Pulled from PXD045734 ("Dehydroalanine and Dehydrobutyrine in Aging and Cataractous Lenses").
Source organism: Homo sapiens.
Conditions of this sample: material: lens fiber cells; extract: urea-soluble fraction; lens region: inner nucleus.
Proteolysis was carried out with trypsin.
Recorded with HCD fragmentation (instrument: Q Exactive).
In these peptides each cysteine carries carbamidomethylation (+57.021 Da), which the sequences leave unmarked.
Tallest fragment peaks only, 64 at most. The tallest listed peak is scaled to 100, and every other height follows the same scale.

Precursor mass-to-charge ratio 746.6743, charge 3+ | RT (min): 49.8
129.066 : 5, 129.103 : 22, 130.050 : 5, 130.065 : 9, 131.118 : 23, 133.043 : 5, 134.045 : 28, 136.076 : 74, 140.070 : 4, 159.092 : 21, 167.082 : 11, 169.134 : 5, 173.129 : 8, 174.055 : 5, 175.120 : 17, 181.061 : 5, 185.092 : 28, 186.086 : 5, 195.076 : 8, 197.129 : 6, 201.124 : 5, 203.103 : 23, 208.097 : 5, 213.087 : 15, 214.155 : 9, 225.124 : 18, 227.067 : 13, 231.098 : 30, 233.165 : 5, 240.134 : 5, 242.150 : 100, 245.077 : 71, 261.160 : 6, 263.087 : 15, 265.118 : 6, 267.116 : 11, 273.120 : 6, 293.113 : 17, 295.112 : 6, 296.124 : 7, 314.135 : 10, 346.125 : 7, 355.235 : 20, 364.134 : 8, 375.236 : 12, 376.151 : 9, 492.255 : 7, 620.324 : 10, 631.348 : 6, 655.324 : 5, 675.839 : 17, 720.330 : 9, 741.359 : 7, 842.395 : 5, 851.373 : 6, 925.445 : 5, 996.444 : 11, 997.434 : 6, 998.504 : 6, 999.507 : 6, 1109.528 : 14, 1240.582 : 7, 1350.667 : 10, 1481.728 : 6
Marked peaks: [(134.045, "y1 +D"), (263.087, "y2 +E"), (364.134, "y3 +T"), (242.150, "b2 +IQ"), (355.235, "b3 +I"), (631.348, "b5 +FE"), (1350.667, "b12"), (675.839, "b12++"), (741.359, "b13++ +M"), (245.077, "y2-H2O"), (346.125, "y3-H2O"), (225.124, "b2-NH3"), (214.155, "a2"), (185.092, "int. TT-H2O"), (186.086, "int. GQ"), (203.103, "int. TT"), (213.087, "int. ET-H2O"), (231.098, "int. ET"), (233.165, "int. IF-CO"), (261.160, "int. IF"), (265.118, "int. YE-CO"), (267.116, "int. MY-CO"), (273.120, "int. SGQ"), (293.113, "int. YE"), (295.112, "int. MY"), (136.076, "immonium Y")]
Leading candidate: IQIFEKGDFSGQMYETTED - highly likely
Elemental formula: C98H144N22O36S
Calculated mass: 2236.9834 Da
Mass error: +7.9 ppm
Share of listed intensity explained: 62%
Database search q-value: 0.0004
Organism: Homo sapiens
Precursor neutral mass: 2237.001 Da
Termini: one end was not made by the enzyme
Order not shown by the fragments: I1-Q2, F4-E5, K6-Q12, Y14-T16